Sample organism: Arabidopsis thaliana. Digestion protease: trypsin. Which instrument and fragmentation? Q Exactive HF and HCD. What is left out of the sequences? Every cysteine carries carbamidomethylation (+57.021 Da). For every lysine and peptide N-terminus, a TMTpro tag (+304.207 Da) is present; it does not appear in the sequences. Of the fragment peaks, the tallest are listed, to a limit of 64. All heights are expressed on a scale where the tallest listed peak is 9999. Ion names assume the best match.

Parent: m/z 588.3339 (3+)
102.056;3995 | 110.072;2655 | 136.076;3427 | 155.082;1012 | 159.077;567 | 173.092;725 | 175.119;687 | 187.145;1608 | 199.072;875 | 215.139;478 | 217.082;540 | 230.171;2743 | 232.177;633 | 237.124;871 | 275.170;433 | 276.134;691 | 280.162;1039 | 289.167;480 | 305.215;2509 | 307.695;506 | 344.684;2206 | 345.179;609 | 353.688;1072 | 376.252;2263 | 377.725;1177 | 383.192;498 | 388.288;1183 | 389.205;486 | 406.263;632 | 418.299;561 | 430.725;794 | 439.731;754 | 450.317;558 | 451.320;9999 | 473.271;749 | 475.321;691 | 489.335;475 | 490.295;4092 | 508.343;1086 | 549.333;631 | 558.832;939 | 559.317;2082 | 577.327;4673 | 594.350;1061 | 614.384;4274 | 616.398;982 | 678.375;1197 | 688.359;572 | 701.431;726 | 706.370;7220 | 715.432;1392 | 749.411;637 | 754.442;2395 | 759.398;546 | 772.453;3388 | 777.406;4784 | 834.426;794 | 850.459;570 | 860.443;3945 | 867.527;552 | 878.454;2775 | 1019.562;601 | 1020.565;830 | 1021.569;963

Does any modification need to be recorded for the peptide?
No, none.

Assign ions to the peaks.
ion	m/z
y1	451.320
b4	706.370
b5	777.406
b3	577.327
y2	614.384
b2	490.295
imm(E)	102.056
b6-H2O	860.443
imm(Y)	136.076
y4	772.453
b6	878.454
cleaved tag	305.215
y4-H2O	754.442
b1	376.252
b3-H2O	559.317
int(TL-CO)	187.145
y3	715.432
a4	678.375
y4-H2O²⁺	377.725
int(AT-H2O)	155.082
int(SE-H2O)	199.072
b2-NH3	473.271
int(AT)	173.092
a5	749.411
a3	549.333
b4-H2O	688.359
a6	850.459
int(GT)	159.077
y5-H2O	867.527
b5-H2O	759.398
int(SE)	217.082
y2²⁺	307.695
int(TL)	215.139

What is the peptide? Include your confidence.
ANSEATLGTYK, probability 99%

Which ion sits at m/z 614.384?
That's y2 at m/z 614.384, in other words the last 2 residues (YK), charge 1+.

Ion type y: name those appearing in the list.
y1, y2, y3 and y4.

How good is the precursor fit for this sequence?
Referenced to the computed m/z of 588.3325, the error is +2.3 ppm.